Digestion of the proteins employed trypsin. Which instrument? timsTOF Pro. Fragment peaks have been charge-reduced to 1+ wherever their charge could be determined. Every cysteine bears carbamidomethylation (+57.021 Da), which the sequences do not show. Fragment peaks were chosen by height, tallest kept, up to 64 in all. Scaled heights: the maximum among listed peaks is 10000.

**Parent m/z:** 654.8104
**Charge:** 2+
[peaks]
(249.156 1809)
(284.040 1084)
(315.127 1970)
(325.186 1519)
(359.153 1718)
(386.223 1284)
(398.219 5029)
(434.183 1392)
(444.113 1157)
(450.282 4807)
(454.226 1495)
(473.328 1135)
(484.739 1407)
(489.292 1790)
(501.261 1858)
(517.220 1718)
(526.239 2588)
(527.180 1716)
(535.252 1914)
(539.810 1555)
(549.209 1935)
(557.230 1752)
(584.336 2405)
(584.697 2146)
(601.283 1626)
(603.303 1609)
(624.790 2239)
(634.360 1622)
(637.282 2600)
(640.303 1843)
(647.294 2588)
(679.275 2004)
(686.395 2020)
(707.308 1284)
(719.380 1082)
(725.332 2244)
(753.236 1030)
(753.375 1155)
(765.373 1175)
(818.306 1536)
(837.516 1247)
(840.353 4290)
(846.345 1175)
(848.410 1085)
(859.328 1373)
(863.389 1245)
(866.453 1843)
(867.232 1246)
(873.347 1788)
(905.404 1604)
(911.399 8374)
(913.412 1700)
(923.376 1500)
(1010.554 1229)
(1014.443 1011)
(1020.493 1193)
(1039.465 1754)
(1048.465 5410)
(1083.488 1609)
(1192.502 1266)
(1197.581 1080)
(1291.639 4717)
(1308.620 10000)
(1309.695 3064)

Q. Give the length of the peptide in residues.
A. The peptide has 10 residues.

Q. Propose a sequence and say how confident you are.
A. {"FLHADCDKFR": "high, 99%"}

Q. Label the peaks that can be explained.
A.
911.399 y7+
1048.465 y8+
398.219 b3+
450.282 y3+
840.353 y6+
725.332 y5+
859.328 b7+